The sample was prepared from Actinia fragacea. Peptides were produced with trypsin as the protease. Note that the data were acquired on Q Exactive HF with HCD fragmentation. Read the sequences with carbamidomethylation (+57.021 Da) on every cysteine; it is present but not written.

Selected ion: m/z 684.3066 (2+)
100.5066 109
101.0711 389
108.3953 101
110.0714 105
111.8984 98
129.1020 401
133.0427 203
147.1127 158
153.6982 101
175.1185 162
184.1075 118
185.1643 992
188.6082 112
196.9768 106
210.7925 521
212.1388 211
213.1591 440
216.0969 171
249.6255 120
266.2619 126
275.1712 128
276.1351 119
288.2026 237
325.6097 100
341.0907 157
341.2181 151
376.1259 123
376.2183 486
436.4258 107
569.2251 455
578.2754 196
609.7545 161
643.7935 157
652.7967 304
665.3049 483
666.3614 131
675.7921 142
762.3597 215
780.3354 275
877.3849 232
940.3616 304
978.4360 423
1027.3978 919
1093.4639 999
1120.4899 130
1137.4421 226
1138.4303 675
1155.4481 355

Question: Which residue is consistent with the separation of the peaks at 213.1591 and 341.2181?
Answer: Difference 128.0590, in line with glutamine (Q) (residue mass 128.0586).

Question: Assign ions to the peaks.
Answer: 185.16 [a2], 1027.40 [y10], 1138.43 [y11-NH3], 376.22 [y4], 665.30 [y7], 569.23 [y11-H2O²⁺], 213.16 [b2], 129.10 [y1-H2O], 101.07 [immonium Q], 1155.45 [y11], 940.36 [y9], 780.34 [y8], 1137.44 [y11-H2O], 133.04 [immonium C(cam)], 578.28 [y6], 216.10 [internal-QS], 147.11 [y1], 341.22 [b3], 675.79 [p-NH3²⁺], 275.17 [y3], 376.13 [internal-QSC]

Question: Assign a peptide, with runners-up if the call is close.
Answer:
1) VIQSCDSSDTGAK, 0.99

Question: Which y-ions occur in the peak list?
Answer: y1, y3, y4, y6, y7, y8, y9, y10 and y11.

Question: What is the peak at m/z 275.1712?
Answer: The signal at m/z 275.1712 is annotated y3: the last 3 residues (GAK), charge 1+.

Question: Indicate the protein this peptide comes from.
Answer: Uncharacterized protein LOC116306312 (LOC116306312, A0A6P8J3P4, Actinia tenebrosa), residues 677 to 689.